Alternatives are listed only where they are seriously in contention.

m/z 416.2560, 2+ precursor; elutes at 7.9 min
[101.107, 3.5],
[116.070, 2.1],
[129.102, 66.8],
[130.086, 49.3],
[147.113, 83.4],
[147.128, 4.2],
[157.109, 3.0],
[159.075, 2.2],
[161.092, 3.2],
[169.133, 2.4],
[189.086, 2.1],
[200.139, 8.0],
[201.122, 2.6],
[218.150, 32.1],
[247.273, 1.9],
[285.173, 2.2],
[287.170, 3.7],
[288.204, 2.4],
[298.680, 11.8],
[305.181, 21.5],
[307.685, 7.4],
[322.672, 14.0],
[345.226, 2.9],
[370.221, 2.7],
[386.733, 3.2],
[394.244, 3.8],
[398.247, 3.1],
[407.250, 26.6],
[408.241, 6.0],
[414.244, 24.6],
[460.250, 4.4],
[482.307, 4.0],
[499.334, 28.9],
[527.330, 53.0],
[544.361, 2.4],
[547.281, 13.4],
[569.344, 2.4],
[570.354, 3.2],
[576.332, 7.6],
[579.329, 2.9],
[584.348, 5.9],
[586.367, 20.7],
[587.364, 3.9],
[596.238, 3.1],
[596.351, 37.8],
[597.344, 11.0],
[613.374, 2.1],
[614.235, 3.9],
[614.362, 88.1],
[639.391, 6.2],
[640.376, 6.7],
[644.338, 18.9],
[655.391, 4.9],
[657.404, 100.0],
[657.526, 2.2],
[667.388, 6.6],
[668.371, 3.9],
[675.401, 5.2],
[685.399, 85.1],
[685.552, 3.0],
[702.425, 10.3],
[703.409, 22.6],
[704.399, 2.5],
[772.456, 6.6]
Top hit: RVTGLSAK (0.99)
Monoisotopic mass: 830.4974 Da
Mass error: +0.1 ppm
Bond coverage: 6 of 7
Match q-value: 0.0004
Species: Akkermansia muciniphila
Precursor neutral mass: 830.497 Da
Assigned peaks: 101.107 immonium K, 129.102 y1-H2O, 130.086 y1-NH3, 147.113 y1, 159.075 int(TG), 200.139 y2-H2O, 201.122 y2-NH3, 218.150 y2, 287.170 y3-H2O, 298.680 b6-H2O 2+, 305.181 y3, 307.685 b6 2+, 407.250 prec-H2O 2+, 414.244 b4, 499.334 a5, 527.330 b5, 576.332 y6, 586.367 a6, 596.351 b6-H2O, 614.362 b6, 657.404 a7, 667.388 b7-H2O, 668.371 b7-NH3, 675.401 y7, 685.399 b7
Probably mixed in: STPSDVAR/2 at m/z 416.71, with 189.086 b2, 345.226 y3, 460.250 y4, 547.281 y5, 644.338 y6

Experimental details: The sample originates from Akkermansia muciniphila ATCC BAA-835. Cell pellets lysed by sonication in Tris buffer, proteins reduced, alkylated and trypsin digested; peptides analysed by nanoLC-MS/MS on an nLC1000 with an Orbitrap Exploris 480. Digestion protease: trypsin. Acquisition details: instrument Orbitrap Exploris 480, fragmentation HCD.